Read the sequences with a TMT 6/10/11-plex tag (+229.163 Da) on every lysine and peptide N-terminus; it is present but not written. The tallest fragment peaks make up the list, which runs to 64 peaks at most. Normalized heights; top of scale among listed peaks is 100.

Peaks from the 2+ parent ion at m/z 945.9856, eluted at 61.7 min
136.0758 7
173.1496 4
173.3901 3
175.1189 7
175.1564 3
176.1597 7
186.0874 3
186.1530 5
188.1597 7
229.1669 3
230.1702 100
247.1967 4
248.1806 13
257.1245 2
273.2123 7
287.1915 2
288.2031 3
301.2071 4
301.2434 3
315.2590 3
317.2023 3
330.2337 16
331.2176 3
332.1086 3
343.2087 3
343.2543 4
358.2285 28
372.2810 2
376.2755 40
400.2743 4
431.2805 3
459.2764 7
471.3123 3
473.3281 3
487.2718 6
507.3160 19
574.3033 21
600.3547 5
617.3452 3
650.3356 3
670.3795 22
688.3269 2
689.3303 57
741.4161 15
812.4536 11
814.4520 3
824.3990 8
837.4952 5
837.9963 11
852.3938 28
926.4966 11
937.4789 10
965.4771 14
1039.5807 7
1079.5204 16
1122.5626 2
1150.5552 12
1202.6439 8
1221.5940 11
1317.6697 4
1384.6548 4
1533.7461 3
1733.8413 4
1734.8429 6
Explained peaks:
376.2755 → y1
507.3160 → y2
670.3795 → y3
741.4161 → y4
812.4536 → y5
926.4966 → y6
1039.5807 → y7
1202.6439 → y8
1317.6697 → y9
1533.7461 → y11
358.2285 → b1
459.2764 → b2
574.3033 → b3
689.3303 → b4
852.3938 → b5
965.4771 → b6
1079.5204 → b7
1150.5552 → b8
1221.5940 → b9
1384.6548 → b10
650.3356 → y9-18(2+)
330.2337 → a1
431.2805 → a2
824.3990 → a5
1122.5626 → a8
937.4789 → precursor-17(2+)
186.0874 → internal-NA
257.1245 → internal-NAA
332.1086 → internal-TDD
136.0758 → imm(Y)
230.1702 → tag ion
Candidates: {"QTDDYINAAYMK": 0.99}
Precursor mass error: -1.7 ppm
Cleavages seen: 11 of 11
Protein: SD03094p (mop, Q960G3)
Location: 1584-1595
Organism: Drosophila melanogaster
Measured neutral mass: 1889.957 Da
Order not shown by the fragments: none

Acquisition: Sample origin: Drosophila melanogaster. Enzymatic digestion was performed using trypsin. Spectra were acquired by HCD fragmentation; the instrument was Orbitrap Fusion.